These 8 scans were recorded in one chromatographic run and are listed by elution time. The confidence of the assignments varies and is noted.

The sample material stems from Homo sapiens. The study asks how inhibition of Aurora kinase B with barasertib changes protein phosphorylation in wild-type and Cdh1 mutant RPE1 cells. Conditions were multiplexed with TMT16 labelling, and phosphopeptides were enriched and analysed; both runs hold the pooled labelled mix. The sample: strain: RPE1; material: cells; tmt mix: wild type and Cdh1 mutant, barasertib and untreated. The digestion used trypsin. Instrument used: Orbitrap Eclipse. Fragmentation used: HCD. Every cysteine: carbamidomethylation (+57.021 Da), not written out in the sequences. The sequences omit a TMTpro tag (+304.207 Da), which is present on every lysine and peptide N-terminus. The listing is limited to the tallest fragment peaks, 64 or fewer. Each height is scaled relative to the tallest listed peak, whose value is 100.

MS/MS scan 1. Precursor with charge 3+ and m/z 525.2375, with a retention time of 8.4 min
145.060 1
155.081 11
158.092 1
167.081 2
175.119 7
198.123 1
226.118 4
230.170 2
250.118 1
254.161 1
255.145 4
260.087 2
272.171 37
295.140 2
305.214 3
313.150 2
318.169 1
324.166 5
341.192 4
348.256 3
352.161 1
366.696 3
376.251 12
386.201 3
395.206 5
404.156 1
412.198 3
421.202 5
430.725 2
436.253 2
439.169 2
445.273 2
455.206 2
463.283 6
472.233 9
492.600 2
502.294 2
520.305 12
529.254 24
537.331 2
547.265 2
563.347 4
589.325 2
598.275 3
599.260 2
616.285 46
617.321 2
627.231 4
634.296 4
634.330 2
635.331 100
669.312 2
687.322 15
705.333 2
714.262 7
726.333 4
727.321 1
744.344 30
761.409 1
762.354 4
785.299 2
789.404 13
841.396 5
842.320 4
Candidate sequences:
1. ASGDPGASGMS(ph)PR [high]
Mods: phosphorylation on S11 | Molecular formula: C54[13C]7H102N17[15N]2O25PS | Precursor neutral mass: 1572.691 Da | Residues whose order the peaks leave open: G9-M10
Peaks accounted for:
145.060 1 int(SG)
155.081 11 int(PG)
158.092 1 y1-NH3
167.081 2 n/a
175.119 7 y1
198.123 1 n/a
226.118 4 int(PGA)
230.170 2 n/a
250.118 1 n/a
254.161 1 y2-H2O
255.145 4 y2-NH3
260.087 2 int(SGD)
272.171 37 y2
295.140 2 n/a
305.214 3 whole tag
313.150 2 int(PGAS)
318.169 1 n/a
324.166 5 n/a
341.192 4 y3-H3PO4
348.256 3 a1
352.161 1 n/a
366.696 3 n/a
376.251 12 b1
386.201 3 n/a
395.206 5 n/a
404.156 1 n/a
412.198 3 n/a
421.202 5 y9-H3PO4(2+)
430.725 2 n/a
436.253 2 n/a
439.169 2 y3
445.273 2 b2-H2O
455.206 2 n/a
463.283 6 b2
472.233 9 y4-H3PO4
492.600 2 n/a
502.294 2 b3-H2O
520.305 12 b3
529.254 24 y5-H3PO4
537.331 2 n/a
547.265 2 n/a
563.347 4 n/a
589.325 2 n/a
598.275 3 n/a
599.260 2 n/a
616.285 46 y6-H3PO4
617.321 2 b4-H2O
627.231 4 y5
634.296 4 n/a
634.330 2 n/a
635.331 100 b4
669.312 2 n/a
687.322 15 y7-H3PO4
705.333 2 n/a
714.262 7 y6
726.333 4 n/a
727.321 1 n/a
744.344 30 y8-H3PO4
761.409 1 a6
762.354 4 n/a
785.299 2 y7
789.404 13 b6
841.396 5 y9-H3PO4
842.320 4 y8

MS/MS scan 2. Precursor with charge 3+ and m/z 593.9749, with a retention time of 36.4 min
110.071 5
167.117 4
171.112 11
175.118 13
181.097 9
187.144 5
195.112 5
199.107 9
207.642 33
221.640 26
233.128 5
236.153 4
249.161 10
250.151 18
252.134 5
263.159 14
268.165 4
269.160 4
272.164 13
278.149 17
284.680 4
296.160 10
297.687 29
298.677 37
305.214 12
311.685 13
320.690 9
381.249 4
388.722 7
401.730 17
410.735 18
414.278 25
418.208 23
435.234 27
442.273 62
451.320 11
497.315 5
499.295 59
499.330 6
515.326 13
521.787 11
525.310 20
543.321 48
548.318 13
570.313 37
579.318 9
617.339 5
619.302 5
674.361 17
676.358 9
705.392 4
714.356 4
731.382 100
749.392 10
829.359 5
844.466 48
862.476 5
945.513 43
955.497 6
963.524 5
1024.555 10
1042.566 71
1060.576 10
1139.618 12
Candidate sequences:
1. HTPPTIGGS(ph)LPYR [high]
Mods: phosphorylation on S9 | Molecular formula: C71[13C]7H124N19[15N]2O24P | Precursor neutral mass: 1778.903 Da | Residues whose order the peaks leave open: P4-I6, G7-S9, P11-Y12
Peaks accounted for:
110.071 5 imm. H
167.117 4 int(PP-CO)
171.112 11 int(IG)
175.118 13 y1
181.097 9 int(TP-H2O)
187.144 5 n/a
195.112 5 int(PP)
199.107 9 int(TP)
207.642 33 n/a
221.640 26 b1(2+)
233.128 5 n/a
236.153 4 n/a
249.161 10 n/a
250.151 18 n/a
252.134 5 n/a
263.159 14 b2-H2O(2+)
268.165 4 n/a
269.160 4 n/a
272.164 13 b2(2+)
278.149 17 int(TPP-H2O)
284.680 4 n/a
296.160 10 int(TPP)
297.687 29 n/a
298.677 37 n/a
305.214 12 whole tag
311.685 13 b3-H2O(2+)
320.690 9 b3(2+)
381.249 4 n/a
388.722 7 n/a
401.730 17 n/a
410.735 18 b5-H2O(2+)
414.278 25 a1
418.208 23 y3-NH3
435.234 27 y3
442.273 62 b1
451.320 11 n/a
497.315 5 n/a
499.295 59 n/a
499.330 6 n/a
515.326 13 a2
521.787 11 y10-H3PO4(2+)
525.310 20 b2-H2O
543.321 48 b2
548.318 13 y4
570.313 37 y11-H3PO4(2+)
579.318 9 n/a
617.339 5 y5-H3PO4
619.302 5 y11(2+)
674.361 17 y6-H3PO4
676.358 9 n/a
705.392 4 n/a
714.356 4 n/a
731.382 100 y7-H3PO4
749.392 10 n/a
829.359 5 y7
844.466 48 y8-H3PO4
862.476 5 n/a
945.513 43 y9-H3PO4
955.497 6 n/a
963.524 5 n/a
1024.555 10 n/a
1042.566 71 y10-H3PO4
1060.576 10 n/a
1139.618 12 y11-H3PO4

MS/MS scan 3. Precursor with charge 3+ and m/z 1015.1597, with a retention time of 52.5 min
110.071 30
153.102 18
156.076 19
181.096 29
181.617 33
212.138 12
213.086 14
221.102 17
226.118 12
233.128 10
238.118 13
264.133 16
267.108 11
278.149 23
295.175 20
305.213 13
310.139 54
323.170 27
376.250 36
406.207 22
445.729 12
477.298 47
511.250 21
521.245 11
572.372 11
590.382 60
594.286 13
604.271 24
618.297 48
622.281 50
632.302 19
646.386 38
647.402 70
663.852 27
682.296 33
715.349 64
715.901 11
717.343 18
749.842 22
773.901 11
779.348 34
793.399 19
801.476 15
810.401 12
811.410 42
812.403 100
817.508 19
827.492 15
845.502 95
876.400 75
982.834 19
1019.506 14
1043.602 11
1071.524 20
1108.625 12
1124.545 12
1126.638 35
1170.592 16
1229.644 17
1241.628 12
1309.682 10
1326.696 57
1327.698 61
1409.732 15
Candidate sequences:
1. GSTSSSPYVAASHT(ph)PPINGSDSILGTR [fairly high]
Mods: phosphorylation on T14 | Molecular formula: C120[13C]7H205N34[15N]2O48P | Precursor neutral mass: 3042.457 Da | Residues whose order the peaks leave open: G1-S6, P7-Y8, A11-T14, P16-I17, N18-D21, S22-R27
Peaks accounted for:
110.071 30 imm. H
153.102 18 n/a
156.076 19 n/a
181.096 29 n/a
181.617 33 n/a
212.138 12 n/a
213.086 14 n/a
221.102 17 n/a
226.118 12 n/a
233.128 10 n/a
238.118 13 n/a
264.133 16 n/a
267.108 11 n/a
278.149 23 n/a
295.175 20 n/a
305.213 13 whole tag
310.139 54 n/a
323.170 27 n/a
376.250 36 n/a
406.207 22 n/a
445.729 12 n/a
477.298 47 n/a
511.250 21 n/a
521.245 11 n/a
572.372 11 n/a
590.382 60 n/a
594.286 13 n/a
604.271 24 n/a
618.297 48 n/a
622.281 50 n/a
632.302 19 n/a
646.386 38 y6
647.402 70 n/a
663.852 27 y13(2+)
682.296 33 n/a
715.349 64 n/a
715.901 11 n/a
717.343 18 n/a
749.842 22 n/a
773.901 11 y15-H3PO4(2+)
779.348 34 n/a
793.399 19 b6-H2O
801.476 15 n/a
810.401 12 b14-H3PO4(2+)
811.410 42 b6
812.403 100 n/a
817.508 19 n/a
827.492 15 n/a
845.502 95 n/a
876.400 75 n/a
982.834 19 n/a
1019.506 14 y10
1043.602 11 n/a
1071.524 20 b8
1108.625 12 n/a
1124.545 12 n/a
1126.638 35 n/a
1170.592 16 b9
1229.644 17 y12
1241.628 12 b10
1309.682 10 n/a
1326.696 57 y13
1327.698 61 y13+i
1409.732 15 y14-H3PO4

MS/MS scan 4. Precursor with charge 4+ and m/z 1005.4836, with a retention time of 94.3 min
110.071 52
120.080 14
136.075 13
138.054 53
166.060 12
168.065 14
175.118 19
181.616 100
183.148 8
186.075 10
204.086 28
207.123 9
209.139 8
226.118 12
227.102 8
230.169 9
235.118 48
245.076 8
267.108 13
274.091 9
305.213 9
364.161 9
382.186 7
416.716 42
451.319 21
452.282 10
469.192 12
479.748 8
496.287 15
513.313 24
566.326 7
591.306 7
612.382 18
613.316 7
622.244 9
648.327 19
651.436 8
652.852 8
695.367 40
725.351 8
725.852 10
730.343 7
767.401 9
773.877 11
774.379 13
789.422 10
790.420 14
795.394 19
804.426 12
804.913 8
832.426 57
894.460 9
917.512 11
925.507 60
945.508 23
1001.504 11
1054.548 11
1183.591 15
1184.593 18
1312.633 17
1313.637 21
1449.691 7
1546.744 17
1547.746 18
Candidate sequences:
1. FGGEHIPNS(ph)PFHVLACDPLPHEEEPSEVPQLR [fairly high]
Mods: phosphorylation on S9 | Molecular formula: C170[13C]7H266N45[15N]2O56PS | Precursor neutral mass: 4017.905 Da | Residues whose order the peaks leave open: P7-L19, P25-E27, P29-L31
Peaks accounted for:
110.071 52 imm. H
120.080 14 imm. F
136.075 13 n/a
138.054 53 n/a
166.060 12 n/a
168.065 14 n/a
175.118 19 y1
181.616 100 n/a
183.148 8 n/a
186.075 10 n/a
204.086 28 n/a
207.123 9 int(PH-CO)
209.139 8 n/a
226.118 12 int(PQ)
227.102 8 int(EP)
230.169 9 n/a
235.118 48 int(PH)
245.076 8 n/a
267.108 13 int(EH)
274.091 9 n/a
305.213 9 whole tag
364.161 9 int(PHE)
382.186 7 int(PFH)
416.716 42 b5(2+)
451.319 21 n/a
452.282 10 b1
469.192 12 n/a
479.748 8 n/a
496.287 15 y4-NH3
513.313 24 y4
566.326 7 b3
591.306 7 n/a
612.382 18 y5
613.316 7 b9-H3PO4(2+)
622.244 9 int(PHEEE)
648.327 19 n/a
651.436 8 n/a
652.852 8 n/a
695.367 40 b4
725.351 8 y12(2+)
725.852 10 y12(2+)+i
730.343 7 n/a
767.401 9 n/a
773.877 11 y13(2+)
774.379 13 y13(2+)+i
789.422 10 n/a
790.420 14 n/a
795.394 19 n/a
804.426 12 a5
804.913 8 n/a
832.426 57 b5
894.460 9 n/a
917.512 11 a6
925.507 60 y8
945.508 23 b6
1001.504 11 n/a
1054.548 11 y9
1183.591 15 y10
1184.593 18 y10+i
1312.633 17 y11
1313.637 21 y11+i
1449.691 7 y12
1546.744 17 y13
1547.746 18 y13+i

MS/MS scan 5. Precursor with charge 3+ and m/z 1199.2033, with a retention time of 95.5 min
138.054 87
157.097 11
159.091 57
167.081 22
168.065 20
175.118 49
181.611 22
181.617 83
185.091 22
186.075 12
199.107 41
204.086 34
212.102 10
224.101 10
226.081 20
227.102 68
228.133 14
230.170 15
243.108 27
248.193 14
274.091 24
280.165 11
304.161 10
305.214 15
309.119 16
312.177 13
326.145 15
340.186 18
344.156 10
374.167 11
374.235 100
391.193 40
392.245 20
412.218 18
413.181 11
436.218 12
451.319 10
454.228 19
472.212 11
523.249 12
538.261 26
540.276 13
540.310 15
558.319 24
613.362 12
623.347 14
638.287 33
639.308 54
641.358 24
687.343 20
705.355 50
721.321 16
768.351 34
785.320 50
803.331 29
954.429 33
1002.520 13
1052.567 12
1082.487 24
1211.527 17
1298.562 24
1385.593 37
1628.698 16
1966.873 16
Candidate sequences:
1. S(ph)PSM(ox)PSLNQTWPELNQSSEQWETFSER [high]
Mods: phosphorylation on S1 and oxidation on M4 | Molecular formula: C146[13C]7H229N38[15N]2O56PS | Precursor neutral mass: 3594.588 Da | Residues whose order the peaks leave open: P2-M4, P5-W11, P12-Q16
Peaks accounted for:
138.054 87 n/a
157.097 11 n/a
159.091 57 imm. W
167.081 22 n/a
168.065 20 n/a
175.118 49 y1
181.611 22 n/a
181.617 83 n/a
185.091 22 n/a
186.075 12 n/a
199.107 41 n/a
204.086 34 n/a
212.102 10 n/a
224.101 10 n/a
226.081 20 n/a
227.102 68 n/a
228.133 14 n/a
230.170 15 n/a
243.108 27 n/a
248.193 14 n/a
274.091 24 n/a
280.165 11 n/a
304.161 10 y2
305.214 15 whole tag
309.119 16 n/a
312.177 13 n/a
326.145 15 int(NQT-H2O)
340.186 18 int(PEL)
344.156 10 int(NQT)
374.167 11 y3-NH3
374.235 100 n/a
391.193 40 y3
392.245 20 n/a
412.218 18 int(PSLN)
413.181 11 int(WPE)
436.218 12 n/a
451.319 10 n/a
454.228 19 int(PELN)
472.212 11 b1
523.249 12 n/a
538.261 26 y4
540.276 13 int(PSLNQ)
540.310 15 n/a
558.319 24 b3-H3PO4
613.362 12 n/a
623.347 14 n/a
638.287 33 b3-H2O
639.308 54 y5
641.358 24 n/a
687.343 20 n/a
705.355 50 b4-H3PO4
721.321 16 n/a
768.351 34 y6
785.320 50 b4-H2O
803.331 29 b4
954.429 33 y7
1002.520 13 b7-H3PO4
1052.567 12 n/a
1082.487 24 y8
1211.527 17 y9
1298.562 24 y10
1385.593 37 y11
1628.698 16 n/a
1966.873 16 y16

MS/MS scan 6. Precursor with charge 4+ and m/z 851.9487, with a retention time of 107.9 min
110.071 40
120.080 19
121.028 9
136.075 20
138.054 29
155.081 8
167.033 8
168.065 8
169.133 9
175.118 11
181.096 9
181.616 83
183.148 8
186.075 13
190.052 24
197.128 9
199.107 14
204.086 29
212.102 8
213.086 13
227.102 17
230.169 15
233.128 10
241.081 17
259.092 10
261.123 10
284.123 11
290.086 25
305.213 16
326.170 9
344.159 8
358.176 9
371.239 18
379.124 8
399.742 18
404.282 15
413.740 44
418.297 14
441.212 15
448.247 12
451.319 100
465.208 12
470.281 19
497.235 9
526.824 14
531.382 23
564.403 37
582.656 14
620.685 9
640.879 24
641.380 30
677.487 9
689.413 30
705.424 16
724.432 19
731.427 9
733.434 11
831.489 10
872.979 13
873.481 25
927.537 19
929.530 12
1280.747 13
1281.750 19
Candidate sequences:
1. VLGDHLLLDPTHELPPY(ph)TPPPM(ox)LSPVR [medium]
2. VLGDHLLLDPTHELPPYTPPPM(ox)LS(ph)PVR [very low]
3. VLGDHLLLDPTHELPPYT(ph)PPPM(ox)LSPVR [very low]
Precursor neutral mass: 3403.766 Da
Peaks accounted for, taking the likeliest candidate:
110.071 40 imm. H
120.080 19 n/a
121.028 9 n/a
136.075 20 imm. Y
138.054 29 n/a
155.081 8 n/a
167.033 8 n/a
168.065 8 n/a
169.133 9 n/a
175.118 11 y1
181.096 9 n/a
181.616 83 n/a
183.148 8 n/a
186.075 13 n/a
190.052 24 n/a
197.128 9 n/a
199.107 14 n/a
204.086 29 n/a
212.102 8 n/a
213.086 13 n/a
227.102 17 n/a
230.169 15 n/a
233.128 10 n/a
241.081 17 n/a
259.092 10 n/a
261.123 10 n/a
284.123 11 n/a
290.086 25 n/a
305.213 16 whole tag
326.170 9 int(LDP)
344.159 8 n/a
358.176 9 int(PM(ox)L)
371.239 18 y3
379.124 8 n/a
399.742 18 n/a
404.282 15 b1
413.740 44 b5(2+)
418.297 14 n/a
441.212 15 n/a
448.247 12 n/a
451.319 100 n/a
465.208 12 int(PTHE)
470.281 19 b6(2+)
497.235 9 n/a
526.824 14 b7(2+)
531.382 23 n/a
564.403 37 n/a
582.656 14 n/a
620.685 9 n/a
640.879 24 b9(2+)
641.380 30 b9(2+)+i
677.487 9 n/a
689.413 30 b4
705.424 16 n/a
724.432 19 n/a
731.427 9 n/a
733.434 11 n/a
831.489 10 n/a
872.979 13 b13(2+)
873.481 25 b13(2+)+i
927.537 19 n/a
929.530 12 n/a
1280.747 13 b9
1281.750 19 b9+i

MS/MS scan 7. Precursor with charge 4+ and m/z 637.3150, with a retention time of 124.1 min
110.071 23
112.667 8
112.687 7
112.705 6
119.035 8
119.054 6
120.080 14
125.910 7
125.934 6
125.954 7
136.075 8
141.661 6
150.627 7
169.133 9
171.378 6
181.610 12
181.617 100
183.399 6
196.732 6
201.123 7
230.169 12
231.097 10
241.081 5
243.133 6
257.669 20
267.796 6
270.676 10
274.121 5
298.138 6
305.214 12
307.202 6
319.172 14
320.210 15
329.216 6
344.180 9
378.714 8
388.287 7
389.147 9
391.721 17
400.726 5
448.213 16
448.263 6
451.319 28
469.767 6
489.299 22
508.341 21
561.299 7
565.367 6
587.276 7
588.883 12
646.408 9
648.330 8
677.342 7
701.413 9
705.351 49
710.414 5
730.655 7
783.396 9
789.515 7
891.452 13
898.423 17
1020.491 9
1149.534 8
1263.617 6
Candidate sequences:
1. TT(ph)PVDLCLLEESVGSLEGSR [medium]
2. T(ph)TPVDLCLLEESVGSLEGSR [very low]
Precursor neutral mass: 2545.231 Da
Peaks accounted for, taking the likeliest candidate:
110.071 23 n/a
112.667 8 n/a
112.687 7 n/a
112.705 6 n/a
119.035 8 n/a
119.054 6 n/a
120.080 14 n/a
125.910 7 n/a
125.934 6 n/a
125.954 7 n/a
136.075 8 n/a
141.661 6 n/a
150.627 7 n/a
169.133 9 n/a
171.378 6 n/a
181.610 12 n/a
181.617 100 n/a
183.399 6 n/a
196.732 6 n/a
201.123 7 n/a
230.169 12 n/a
231.097 10 n/a
241.081 5 n/a
243.133 6 n/a
257.669 20 n/a
267.796 6 n/a
270.676 10 n/a
274.121 5 n/a
298.138 6 n/a
305.214 12 whole tag
307.202 6 n/a
319.172 14 y3
320.210 15 n/a
329.216 6 n/a
344.180 9 n/a
378.714 8 n/a
388.287 7 n/a
389.147 9 int(DLC)
391.721 17 n/a
400.726 5 n/a
448.213 16 y4
448.263 6 n/a
451.319 28 n/a
469.767 6 n/a
489.299 22 b2-H3PO4
508.341 21 n/a
561.299 7 y5
565.367 6 n/a
587.276 7 b2
588.883 12 n/a
646.408 9 n/a
648.330 8 y6
677.342 7 n/a
701.413 9 n/a
705.351 49 y7
710.414 5 n/a
730.655 7 n/a
783.396 9 b4
789.515 7 n/a
891.452 13 y9
898.423 17 b5
1020.491 9 y10
1149.534 8 y11
1263.617 6 n/a

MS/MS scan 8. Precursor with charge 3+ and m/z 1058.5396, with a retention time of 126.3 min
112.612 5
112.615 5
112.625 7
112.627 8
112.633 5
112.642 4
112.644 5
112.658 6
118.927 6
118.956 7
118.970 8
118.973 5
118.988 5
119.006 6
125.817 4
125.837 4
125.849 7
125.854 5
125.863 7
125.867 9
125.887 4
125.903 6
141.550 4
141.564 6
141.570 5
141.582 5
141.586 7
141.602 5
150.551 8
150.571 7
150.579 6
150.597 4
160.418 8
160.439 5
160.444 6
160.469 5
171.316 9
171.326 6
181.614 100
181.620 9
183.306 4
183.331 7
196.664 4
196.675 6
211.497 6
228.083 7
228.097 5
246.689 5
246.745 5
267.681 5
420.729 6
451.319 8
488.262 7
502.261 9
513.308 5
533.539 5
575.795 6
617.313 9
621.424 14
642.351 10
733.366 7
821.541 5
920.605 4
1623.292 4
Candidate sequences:
1. AHEPTYFTVDCAEAGQGDVSIGIK [fairly high]
Mods: only the fixed ones | Molecular formula: C127[13C]14H219N31[15N]4O45S | Precursor neutral mass: 3172.597 Da | Residues whose order the peaks leave open: A1-H2, P4-T5, T8-D10, C11-D18, S20-I21, G22-I23
Peaks accounted for:
112.612 5 n/a
112.615 5 n/a
112.625 7 n/a
112.627 8 n/a
112.633 5 n/a
112.642 4 n/a
112.644 5 n/a
112.658 6 n/a
118.927 6 n/a
118.956 7 n/a
118.970 8 n/a
118.973 5 n/a
118.988 5 n/a
119.006 6 n/a
125.817 4 n/a
125.837 4 n/a
125.849 7 n/a
125.854 5 n/a
125.863 7 n/a
125.867 9 n/a
125.887 4 n/a
125.903 6 n/a
141.550 4 n/a
141.564 6 n/a
141.570 5 n/a
141.582 5 n/a
141.586 7 n/a
141.602 5 n/a
150.551 8 n/a
150.571 7 n/a
150.579 6 n/a
150.597 4 n/a
160.418 8 n/a
160.439 5 n/a
160.444 6 n/a
160.469 5 n/a
171.316 9 n/a
171.326 6 n/a
181.614 100 n/a
181.620 9 n/a
183.306 4 n/a
183.331 7 n/a
196.664 4 n/a
196.675 6 n/a
211.497 6 n/a
228.083 7 n/a
228.097 5 n/a
246.689 5 n/a
246.745 5 n/a
267.681 5 n/a
420.729 6 b5(2+)
451.319 8 y1
488.262 7 n/a
502.261 9 b6(2+)
513.308 5 b2
533.539 5 n/a
575.795 6 b7(2+)
617.313 9 b8-H2O(2+)
621.424 14 y3
642.351 10 b3
733.366 7 b10(2+)
821.541 5 y5
920.605 4 y6
1623.292 4 n/a